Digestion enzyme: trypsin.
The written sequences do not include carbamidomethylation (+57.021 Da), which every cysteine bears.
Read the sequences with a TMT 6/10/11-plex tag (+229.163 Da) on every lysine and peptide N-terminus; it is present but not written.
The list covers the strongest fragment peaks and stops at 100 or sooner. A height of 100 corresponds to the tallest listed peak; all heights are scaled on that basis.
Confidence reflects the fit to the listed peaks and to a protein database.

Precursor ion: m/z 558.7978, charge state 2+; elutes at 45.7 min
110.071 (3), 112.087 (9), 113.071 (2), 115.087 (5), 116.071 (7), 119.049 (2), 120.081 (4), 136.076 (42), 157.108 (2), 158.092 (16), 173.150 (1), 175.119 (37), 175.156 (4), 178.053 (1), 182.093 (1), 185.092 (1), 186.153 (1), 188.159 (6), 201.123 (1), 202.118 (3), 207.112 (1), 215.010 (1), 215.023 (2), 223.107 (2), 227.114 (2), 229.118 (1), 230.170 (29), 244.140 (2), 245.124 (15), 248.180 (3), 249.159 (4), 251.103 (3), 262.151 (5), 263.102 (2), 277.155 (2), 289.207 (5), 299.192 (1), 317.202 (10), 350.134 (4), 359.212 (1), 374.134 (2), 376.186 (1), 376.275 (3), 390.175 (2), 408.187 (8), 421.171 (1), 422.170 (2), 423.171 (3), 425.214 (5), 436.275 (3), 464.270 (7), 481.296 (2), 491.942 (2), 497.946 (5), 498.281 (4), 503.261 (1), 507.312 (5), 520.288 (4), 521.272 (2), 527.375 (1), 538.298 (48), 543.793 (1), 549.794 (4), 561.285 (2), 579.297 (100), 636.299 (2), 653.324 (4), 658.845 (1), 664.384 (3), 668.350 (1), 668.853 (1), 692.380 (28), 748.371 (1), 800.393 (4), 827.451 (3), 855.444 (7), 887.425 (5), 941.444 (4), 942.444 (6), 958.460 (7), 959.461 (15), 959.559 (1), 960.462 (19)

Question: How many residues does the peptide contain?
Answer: Length: 7 residues.

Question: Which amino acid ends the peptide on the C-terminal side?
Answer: That is arginine (R).

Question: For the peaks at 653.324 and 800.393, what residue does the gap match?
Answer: Spacing 147.069 -> phenylalanine (F), residue mass 147.068.

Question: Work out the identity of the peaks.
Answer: {"y1 +R": 175.12, "y2 +S": 262.15, "y3 +Y": 425.21, "y4 +I": 538.30, "y5 +D": 653.32, "y6 +F": 800.39, "b1 +S": 317.20, "b2 +F": 464.27, "b3 +D": 579.30, "b4 +I": 692.38, "b5 +Y": 855.44, "y1-H2O": 157.11, "y1-NH3": 158.09, "y2-H2O": 244.14, "y2-NH3": 245.12, "y3-NH3": 408.19, "y4-H2O": 520.29, "y4-NH3": 521.27, "y5-NH3": 636.30, "b3-H2O": 561.29, "a1": 289.21, "a2": 436.28, "a4": 664.38, "a5": 827.45, "p-H2O(2+)": 549.79, "internal-DI-CO": 201.12, "internal-YS-CO": 223.11, "internal-DI": 229.12, "internal-IY-CO": 249.16, "internal-YS": 251.10, "internal-FD": 263.10, "internal-IY": 277.16, "internal-FDI": 376.19, "imm. R-NH3": 112.09, "imm. F": 120.08, "imm. Y": 136.08, "whole tag": 230.17}

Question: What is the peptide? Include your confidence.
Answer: SFDIYSR
Chance of being right: 99%
Close rivals: none close